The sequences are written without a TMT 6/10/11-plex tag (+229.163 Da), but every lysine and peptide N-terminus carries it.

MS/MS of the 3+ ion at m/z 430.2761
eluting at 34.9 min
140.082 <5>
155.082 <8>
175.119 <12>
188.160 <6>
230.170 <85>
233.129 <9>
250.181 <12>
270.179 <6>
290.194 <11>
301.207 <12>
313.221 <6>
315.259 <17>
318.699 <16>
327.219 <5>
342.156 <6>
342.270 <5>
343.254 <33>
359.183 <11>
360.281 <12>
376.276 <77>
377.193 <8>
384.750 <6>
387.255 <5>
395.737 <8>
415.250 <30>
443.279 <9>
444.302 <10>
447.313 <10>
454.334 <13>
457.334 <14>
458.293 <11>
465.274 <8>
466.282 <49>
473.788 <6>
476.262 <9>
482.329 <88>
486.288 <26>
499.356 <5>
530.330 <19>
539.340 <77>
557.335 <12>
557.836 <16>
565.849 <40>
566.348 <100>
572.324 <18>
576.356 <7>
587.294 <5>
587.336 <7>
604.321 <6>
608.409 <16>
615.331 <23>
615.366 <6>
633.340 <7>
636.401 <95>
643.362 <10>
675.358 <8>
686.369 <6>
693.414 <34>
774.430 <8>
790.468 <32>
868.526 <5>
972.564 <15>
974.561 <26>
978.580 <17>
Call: IRPGPYK
Estimated confidence: 0.99
PTMs: only the fixed ones; Calculated mass: 1287.8069 Da; Error: -0.3 ppm; Explained intensity: 41%; Bond coverage: 6 of 6; Species: Drosophila melanogaster; Observed mass: 1287.806 Da
Annotated peaks:
internal PG	155.082
whole tag	230.170
b2++	250.181
b3-NH3++	290.194
a1	315.259
y3++	318.699
b4++	327.219
b1	343.254
y1	376.276
y5++	395.737
y6-NH3++	465.274
y6++	473.788
b2-NH3	482.329
b2	499.356
y2	539.340
y4	693.414
y5	790.468

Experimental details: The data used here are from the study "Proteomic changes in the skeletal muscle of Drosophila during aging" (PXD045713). Source organism: Drosophila melanogaster. Recorded for this sample: run type: fraction series; strain: w1118; material: thorax (skeletal muscle), male; mixed conditions: age 1 week and 8 weeks; fraction: 9. Protease for the digest: trypsin. The fragmentation method was HCD, and the measurements were made on Orbitrap Fusion.